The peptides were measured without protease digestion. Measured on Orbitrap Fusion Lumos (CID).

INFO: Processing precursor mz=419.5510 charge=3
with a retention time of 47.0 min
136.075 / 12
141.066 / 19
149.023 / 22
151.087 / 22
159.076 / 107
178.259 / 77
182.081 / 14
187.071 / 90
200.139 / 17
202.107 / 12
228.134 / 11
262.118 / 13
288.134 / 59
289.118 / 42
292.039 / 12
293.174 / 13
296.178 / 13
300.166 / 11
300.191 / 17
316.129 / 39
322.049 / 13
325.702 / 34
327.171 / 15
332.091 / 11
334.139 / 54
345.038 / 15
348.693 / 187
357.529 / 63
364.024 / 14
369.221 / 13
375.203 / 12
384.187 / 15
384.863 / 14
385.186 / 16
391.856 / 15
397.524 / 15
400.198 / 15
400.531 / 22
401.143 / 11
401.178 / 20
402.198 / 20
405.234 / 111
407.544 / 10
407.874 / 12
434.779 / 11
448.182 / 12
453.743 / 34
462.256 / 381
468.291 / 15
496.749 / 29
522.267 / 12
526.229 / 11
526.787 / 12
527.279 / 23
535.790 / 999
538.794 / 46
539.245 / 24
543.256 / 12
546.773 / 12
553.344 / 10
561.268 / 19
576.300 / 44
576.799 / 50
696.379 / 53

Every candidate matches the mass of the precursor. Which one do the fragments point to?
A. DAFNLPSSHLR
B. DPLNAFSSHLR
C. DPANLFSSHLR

Candidate A, DAFNLPSSHLR. Match counts for b and y ions: 10 for A, 1 for B and 1 for C.

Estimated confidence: very high, 99%
Identified fragments:
y5++: 300.17
y6 +P: 696.38
y6++: 348.69
y7++ +L: 405.23
y8++ +N: 462.26
y9++ +F: 535.79
y9+++: 357.53
b2 +DA: 187.07
b3 +F: 334.14
b4 +N: 448.18
b5 +L: 561.27
y8-NH3++: 453.74
y9-H2O++: 526.79
y9-NH3++: 527.28
b3-H2O: 316.13
b5-H2O: 543.26
a2: 159.08
int. NL-CO: 200.14
int. NL: 228.13
int. FN: 262.12
int. FNL: 375.20
int. PSSHL: 522.27